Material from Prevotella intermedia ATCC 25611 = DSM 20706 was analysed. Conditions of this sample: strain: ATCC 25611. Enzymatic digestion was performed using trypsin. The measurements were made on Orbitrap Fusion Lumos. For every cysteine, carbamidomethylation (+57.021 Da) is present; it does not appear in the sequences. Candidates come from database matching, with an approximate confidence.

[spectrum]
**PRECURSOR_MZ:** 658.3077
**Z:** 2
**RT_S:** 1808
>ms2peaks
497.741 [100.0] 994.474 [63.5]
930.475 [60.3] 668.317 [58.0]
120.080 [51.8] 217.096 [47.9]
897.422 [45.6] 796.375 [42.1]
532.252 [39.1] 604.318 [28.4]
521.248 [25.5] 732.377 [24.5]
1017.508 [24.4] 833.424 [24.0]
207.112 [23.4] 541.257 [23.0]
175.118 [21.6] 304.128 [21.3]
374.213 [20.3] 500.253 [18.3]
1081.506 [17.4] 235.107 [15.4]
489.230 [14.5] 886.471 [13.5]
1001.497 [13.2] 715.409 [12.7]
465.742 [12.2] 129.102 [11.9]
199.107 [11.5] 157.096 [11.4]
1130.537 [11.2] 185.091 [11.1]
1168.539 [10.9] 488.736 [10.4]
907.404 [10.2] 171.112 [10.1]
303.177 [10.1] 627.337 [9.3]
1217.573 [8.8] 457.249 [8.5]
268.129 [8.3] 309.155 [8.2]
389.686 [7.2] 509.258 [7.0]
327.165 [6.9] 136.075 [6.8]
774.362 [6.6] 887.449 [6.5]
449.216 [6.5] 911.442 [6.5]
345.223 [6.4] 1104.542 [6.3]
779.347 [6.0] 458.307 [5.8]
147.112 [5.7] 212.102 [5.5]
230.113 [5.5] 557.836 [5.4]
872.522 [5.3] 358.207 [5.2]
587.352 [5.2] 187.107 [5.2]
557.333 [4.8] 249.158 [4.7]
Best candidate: FSSPTQFM(+15.99)AQR
Conf.: 0.99
Could also be: n/a
Precursor error: -1.4 ppm
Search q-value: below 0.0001
Observed mass: 1314.601 Da
Residues the ladder does not order: none
Labelled peaks: 120.080 immonium F, 157.096 SP-28 internal, 171.112 PT-28 internal, 175.118 y1, 185.091 SP internal, 199.107 PT internal, 207.112 a2, 212.102 TQ-18 internal, 217.096 b2-18, 230.113 TQ internal, 235.107 b2, 303.177 y2, 304.128 b3-18, 309.155 PTQ-18 internal, 327.165 PTQ internal, 374.213 y3, 449.216 y7^2, 457.249 y4-64, 465.742 y8-64^2, 488.736 y8-18^2, 489.230 y8-17^2, 497.741 y8^2, 509.258 y9-64^2, 521.248 y4, 532.252 y9-18^2, 541.257 y9^2, 604.318 y5-64, 668.317 y5, 732.377 y6-64, 779.347 y6-17, 796.375 y6, 833.424 y7-64, 897.422 y7, 930.475 y8-64, 994.474 y8, 1017.508 y9-64, 1081.506 y9, 1104.542 y10-64, 1168.539 y10
Another precursor seems to contribute: VSEDGNGAEIGLR (2+, m/z 658.82): 187.107 b2, 345.223 y3, 458.307 y4, 587.352 y5, 715.409 y7, 886.471 y9, 1001.497 y10, 1130.537 y11, 1217.573 y12